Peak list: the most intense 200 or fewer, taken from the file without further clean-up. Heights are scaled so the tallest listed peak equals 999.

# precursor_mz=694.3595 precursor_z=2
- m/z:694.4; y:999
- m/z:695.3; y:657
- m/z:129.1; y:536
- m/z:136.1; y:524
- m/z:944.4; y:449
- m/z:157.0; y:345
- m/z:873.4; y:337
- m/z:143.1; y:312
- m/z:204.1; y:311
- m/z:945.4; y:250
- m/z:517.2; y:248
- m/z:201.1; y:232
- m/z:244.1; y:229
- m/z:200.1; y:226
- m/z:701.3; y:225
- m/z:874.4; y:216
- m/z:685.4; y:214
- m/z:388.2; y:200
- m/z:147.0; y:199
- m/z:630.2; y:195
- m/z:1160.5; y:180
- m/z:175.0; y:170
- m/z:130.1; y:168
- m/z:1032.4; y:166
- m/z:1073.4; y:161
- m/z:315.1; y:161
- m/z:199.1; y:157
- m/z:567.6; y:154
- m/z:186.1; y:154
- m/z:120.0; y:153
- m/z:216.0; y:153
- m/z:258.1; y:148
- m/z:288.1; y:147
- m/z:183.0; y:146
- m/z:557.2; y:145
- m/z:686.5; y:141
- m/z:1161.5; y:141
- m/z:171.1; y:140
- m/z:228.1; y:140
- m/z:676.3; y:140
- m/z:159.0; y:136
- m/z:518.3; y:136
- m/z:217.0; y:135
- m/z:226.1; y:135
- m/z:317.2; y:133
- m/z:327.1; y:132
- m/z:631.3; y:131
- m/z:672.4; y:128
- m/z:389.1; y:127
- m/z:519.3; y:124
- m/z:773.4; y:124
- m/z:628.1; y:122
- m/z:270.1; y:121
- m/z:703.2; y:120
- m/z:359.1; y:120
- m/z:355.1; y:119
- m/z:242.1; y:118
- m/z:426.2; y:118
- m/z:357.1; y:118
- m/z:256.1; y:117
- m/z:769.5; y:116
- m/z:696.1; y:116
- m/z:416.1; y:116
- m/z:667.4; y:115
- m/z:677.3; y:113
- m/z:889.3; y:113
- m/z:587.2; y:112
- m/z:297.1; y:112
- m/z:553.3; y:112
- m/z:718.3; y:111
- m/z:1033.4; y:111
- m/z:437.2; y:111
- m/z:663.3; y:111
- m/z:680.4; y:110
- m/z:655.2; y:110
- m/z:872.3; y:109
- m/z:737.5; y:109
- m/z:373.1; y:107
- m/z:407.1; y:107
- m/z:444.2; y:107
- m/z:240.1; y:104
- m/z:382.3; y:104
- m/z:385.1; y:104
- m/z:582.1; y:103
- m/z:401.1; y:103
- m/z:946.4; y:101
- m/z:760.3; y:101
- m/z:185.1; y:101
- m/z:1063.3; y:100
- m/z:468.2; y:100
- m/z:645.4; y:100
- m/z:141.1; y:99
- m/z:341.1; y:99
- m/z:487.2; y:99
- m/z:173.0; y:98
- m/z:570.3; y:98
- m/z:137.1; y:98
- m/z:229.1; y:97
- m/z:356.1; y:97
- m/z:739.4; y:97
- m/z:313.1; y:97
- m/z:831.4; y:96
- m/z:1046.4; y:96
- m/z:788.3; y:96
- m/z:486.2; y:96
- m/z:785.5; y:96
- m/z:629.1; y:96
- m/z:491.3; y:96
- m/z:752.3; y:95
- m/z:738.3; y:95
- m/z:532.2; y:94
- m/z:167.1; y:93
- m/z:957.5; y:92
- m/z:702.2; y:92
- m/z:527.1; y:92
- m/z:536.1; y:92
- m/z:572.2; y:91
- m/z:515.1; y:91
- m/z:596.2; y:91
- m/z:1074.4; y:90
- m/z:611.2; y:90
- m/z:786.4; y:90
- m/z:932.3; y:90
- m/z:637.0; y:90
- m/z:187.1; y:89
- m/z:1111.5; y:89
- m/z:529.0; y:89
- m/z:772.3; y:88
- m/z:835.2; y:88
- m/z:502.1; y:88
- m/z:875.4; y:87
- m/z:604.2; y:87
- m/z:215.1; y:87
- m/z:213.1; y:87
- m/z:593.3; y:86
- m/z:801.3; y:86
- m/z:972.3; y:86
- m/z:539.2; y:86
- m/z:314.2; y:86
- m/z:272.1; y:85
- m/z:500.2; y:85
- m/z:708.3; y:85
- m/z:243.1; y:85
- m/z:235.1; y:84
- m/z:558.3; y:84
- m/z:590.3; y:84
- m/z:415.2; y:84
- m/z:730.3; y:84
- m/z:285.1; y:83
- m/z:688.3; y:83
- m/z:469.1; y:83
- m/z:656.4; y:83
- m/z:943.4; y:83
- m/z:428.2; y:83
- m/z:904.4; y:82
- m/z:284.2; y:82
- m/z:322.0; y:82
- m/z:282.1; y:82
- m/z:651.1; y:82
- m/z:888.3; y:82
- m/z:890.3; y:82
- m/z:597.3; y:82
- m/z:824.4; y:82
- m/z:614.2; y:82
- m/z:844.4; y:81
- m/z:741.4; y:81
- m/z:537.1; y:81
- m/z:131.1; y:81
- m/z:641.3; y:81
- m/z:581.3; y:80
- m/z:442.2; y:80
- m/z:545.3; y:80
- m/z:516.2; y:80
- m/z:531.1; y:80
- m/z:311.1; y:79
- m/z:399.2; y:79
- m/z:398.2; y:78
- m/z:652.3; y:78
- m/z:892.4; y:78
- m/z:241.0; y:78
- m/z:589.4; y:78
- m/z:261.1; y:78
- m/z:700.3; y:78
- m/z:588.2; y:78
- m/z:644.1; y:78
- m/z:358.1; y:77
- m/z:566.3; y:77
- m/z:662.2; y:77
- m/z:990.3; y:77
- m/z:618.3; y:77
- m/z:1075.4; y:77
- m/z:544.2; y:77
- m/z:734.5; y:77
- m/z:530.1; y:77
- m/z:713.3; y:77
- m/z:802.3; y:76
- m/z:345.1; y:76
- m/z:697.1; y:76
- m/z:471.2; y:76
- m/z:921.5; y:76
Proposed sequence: VGASEAD[Carbamidomethyl]AIEAIGK, more likely than not, 75%
Peak assignments: 129.1 (a2 or y1-H2O); 147.0 (y1); 157.0 (b2); 186.1 (y2-H2O); 200.1 (a3); 204.1 (y2); 228.1 (b3); 297.1 (b4-H2O); 315.1 (b4); 317.2 (y3); 388.2 (y4); 416.1 (a5); 515.1 (b6); 517.2 (y5); 630.2 (y6); 685.4 (parent-H2O++); 701.3 (y7); 702.2 (y7 13C); 873.4 (y8); 874.4 (y8 13C); 944.4 (y9); 945.4 (y9 13C); 1073.4 (y10); 1074.4 (y10 13C); 1160.5 (y11); 1161.5 (y11 13C)

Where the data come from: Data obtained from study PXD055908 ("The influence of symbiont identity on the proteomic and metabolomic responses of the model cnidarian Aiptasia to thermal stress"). The biological material was derived from Exaiptasia diaphana. Recorded for this sample: material: host tissue fraction (symbionts removed). Protease used: trypsin. Acquisition: HCD on Orbitrap Fusion Lumos. Expect fragment mass errors of up to 0.5 m/z.